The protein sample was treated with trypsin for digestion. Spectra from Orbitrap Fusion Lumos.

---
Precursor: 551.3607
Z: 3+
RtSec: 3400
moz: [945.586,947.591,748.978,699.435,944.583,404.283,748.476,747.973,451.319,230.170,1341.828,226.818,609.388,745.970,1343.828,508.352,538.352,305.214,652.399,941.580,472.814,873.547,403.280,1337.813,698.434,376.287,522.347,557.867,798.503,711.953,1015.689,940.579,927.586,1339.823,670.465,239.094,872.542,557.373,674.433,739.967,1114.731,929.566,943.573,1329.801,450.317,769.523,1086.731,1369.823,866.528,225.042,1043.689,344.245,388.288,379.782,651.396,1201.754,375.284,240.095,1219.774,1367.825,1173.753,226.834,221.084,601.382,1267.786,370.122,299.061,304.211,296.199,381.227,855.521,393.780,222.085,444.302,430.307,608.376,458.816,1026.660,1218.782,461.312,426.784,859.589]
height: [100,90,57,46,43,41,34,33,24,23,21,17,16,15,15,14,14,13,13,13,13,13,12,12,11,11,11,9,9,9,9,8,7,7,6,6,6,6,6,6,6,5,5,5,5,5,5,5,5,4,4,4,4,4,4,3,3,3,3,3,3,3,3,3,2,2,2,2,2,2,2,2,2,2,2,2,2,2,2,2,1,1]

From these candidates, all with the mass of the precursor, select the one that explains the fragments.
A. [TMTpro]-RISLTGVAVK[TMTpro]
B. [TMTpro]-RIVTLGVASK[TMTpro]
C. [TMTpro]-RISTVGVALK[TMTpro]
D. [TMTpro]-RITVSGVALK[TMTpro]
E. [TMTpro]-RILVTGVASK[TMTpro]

[TMTpro]-RILVTGVASK[TMTpro], labeled E.

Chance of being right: 99%
Fragment assignments: whole tag = 305.214; b3²⁺ = 344.245; b4²⁺ = 393.780; b5²⁺ = 444.302; y1 = 451.319; b1 = 461.312; b6²⁺ = 472.814; b7²⁺ = 522.347; y2 = 538.352; b2-NH3 = 557.373; b8²⁺ = 557.867; b9²⁺ = 601.382; y3 = 609.388; b4-NH3 = 769.523; y6 = 866.528; b6-NH3 = 927.586; y7-H2O = 947.591; a7 = 1015.689; b7-NH3 = 1026.660; b7 = 1043.689; a8 = 1086.731; b8 = 1114.731; y9-H2O = 1173.753; b9 = 1201.754